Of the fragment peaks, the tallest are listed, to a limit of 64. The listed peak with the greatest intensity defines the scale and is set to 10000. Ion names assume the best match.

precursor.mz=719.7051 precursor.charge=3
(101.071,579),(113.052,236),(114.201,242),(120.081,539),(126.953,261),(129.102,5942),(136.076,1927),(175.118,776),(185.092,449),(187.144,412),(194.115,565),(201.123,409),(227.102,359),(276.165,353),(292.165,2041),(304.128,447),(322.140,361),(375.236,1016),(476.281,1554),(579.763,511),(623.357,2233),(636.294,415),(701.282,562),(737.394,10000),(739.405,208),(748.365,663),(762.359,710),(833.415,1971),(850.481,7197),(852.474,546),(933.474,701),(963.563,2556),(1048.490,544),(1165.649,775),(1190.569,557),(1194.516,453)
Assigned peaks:
* 101.071 = imm Q
* 120.081 = imm F
* 136.076 = imm Y
* 175.118 = y1
* 201.123 = internal TV
* 227.102 = internal PE
* 276.165 = y2
* 292.165 = b2
* 375.236 = y3
* 476.281 = y4
* 623.357 = y5
* 737.394 = y6
* 850.481 = y7
* 933.474 = y16++
* 963.563 = y8
* 1165.649 = y10
Best candidate: YKPEM[Oxidation]QAQTTLINFTVTR
Probability: 90%
Close rivals: YKP[Oxidation]EMQAQTTLINFTVTR 5%
Mass error: -0.1 ppm
Share of listed intensity explained: 67%
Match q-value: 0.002
Observed mass: 2156.093 Da
Cleavage: one end was not made by the enzyme
Residues whose order the peaks leave open: Y1-K2, P3-Q8

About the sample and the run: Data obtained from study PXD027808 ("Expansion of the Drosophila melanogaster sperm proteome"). Sample from Drosophila melanogaster. The sample: strain: w1118; material: sperm from seminal vesicles; time: 7 days old; medium: cornmeal medium. Protein cleavage by trypsin. Note that the instrument was Q Exactive.